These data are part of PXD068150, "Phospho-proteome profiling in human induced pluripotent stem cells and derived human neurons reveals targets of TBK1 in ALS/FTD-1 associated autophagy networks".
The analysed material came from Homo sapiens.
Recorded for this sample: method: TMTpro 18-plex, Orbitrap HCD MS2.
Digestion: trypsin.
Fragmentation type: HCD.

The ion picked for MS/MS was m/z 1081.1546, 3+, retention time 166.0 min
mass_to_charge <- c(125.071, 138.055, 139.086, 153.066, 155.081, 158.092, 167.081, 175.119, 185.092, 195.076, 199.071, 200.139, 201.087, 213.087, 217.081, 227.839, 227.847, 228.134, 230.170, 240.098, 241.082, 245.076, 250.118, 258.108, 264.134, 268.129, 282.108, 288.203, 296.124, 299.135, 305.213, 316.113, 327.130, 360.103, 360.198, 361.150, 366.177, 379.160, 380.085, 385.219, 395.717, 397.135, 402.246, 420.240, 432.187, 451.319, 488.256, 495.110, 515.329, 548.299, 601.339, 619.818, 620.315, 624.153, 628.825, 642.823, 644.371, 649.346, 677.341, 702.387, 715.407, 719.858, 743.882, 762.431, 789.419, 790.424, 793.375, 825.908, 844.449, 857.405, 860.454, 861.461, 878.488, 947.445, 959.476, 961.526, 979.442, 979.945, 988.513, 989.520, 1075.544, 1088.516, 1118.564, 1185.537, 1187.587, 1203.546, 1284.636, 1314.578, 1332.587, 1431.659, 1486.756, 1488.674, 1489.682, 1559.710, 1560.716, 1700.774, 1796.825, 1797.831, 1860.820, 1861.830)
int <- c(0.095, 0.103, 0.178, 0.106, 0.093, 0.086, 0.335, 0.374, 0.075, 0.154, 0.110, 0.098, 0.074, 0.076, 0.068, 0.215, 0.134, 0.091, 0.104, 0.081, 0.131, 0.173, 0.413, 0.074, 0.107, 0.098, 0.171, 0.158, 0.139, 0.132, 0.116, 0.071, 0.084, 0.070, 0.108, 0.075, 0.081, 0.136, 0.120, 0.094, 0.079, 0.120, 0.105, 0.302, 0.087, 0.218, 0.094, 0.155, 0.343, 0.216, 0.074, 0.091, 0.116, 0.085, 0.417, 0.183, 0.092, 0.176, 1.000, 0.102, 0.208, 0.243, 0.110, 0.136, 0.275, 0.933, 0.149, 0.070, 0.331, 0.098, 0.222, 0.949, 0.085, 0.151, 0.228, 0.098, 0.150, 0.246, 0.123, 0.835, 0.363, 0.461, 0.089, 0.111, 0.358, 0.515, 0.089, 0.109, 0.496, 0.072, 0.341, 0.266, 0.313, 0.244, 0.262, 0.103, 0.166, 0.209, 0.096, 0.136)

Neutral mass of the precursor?
3240.442 Da, i.e. (m/z − 1.00728) × 3.

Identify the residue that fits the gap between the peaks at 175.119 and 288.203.
Between the peaks lies a gap of 113.084, matching leucine or isoleucine (L/I), for which the residue mass is 113.084.

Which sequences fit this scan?
[TMTpro]-DQELAQES[Phospho]PPGM[Oxidation]AGVENEDEAELNLR
Probability correct: 99%

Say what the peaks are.
677.341: b3
861.461: b5
790.424: b4
989.520: b6
1088.516: y9
175.119: y1
1187.587: b8-H3PO4
515.329: y4
844.449: y7
420.240: b1
959.476: y8
548.299: b2
715.407: y6
649.346: a3
288.203: y2
762.431: a4
305.213: intact tag
1185.537: y10-NH3
1314.578: y11-NH3
402.246: y3
961.526: a6
385.219: y3-NH3
644.371: y5
228.134: int AGV
1284.636: b9-H3PO4
1118.564: b7
158.092: y1-NH3
316.113: int DEA

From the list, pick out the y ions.
y1, y2, y3, y4, y5, y6, y7, y8 and y9.